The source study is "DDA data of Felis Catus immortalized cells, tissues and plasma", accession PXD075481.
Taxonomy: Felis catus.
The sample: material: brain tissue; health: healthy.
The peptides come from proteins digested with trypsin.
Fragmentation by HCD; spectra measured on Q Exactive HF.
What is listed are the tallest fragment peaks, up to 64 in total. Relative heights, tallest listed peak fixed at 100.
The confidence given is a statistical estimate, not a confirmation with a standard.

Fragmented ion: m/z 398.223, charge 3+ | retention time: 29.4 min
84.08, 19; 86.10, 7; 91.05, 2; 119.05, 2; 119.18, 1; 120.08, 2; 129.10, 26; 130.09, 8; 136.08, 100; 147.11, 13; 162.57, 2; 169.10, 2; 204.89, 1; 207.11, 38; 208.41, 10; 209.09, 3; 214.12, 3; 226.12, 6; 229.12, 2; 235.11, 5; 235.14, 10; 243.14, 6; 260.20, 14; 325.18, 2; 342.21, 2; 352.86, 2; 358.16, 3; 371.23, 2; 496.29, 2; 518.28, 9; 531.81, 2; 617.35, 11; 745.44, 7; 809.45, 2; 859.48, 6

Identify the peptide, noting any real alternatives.
  AYVNKVEELK (0.99)

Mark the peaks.
- 136.08: Imm-Y
- 207.11: a_2
- 129.10: y_1-H2O
- 84.08: Imm-K-NH3
- 260.20: y_2
- 147.11: y_1
- 617.35: y_5
- 518.28: y_4
- 130.09: y_1-NH3
- 745.44: y_6
- 86.10: Imm-L/I
- 859.48: y_7
- 243.14: int. NK
- 235.11: b_2
- 358.16: int. VEE
- 214.12: int. VN
- 371.23: y_3-H2O
- 342.21: int. VNK
- 229.12: int. VE

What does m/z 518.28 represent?
Ion y_4 is the peak at m/z 518.28: the last 4 residues (EELK), charge 1+.

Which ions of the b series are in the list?
b2.

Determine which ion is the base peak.
The peak at m/z 136.08 is assigned to Imm-Y, which represents the immonium ion of tyrosine.

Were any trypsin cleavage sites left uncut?
Uncut after K5; total 1.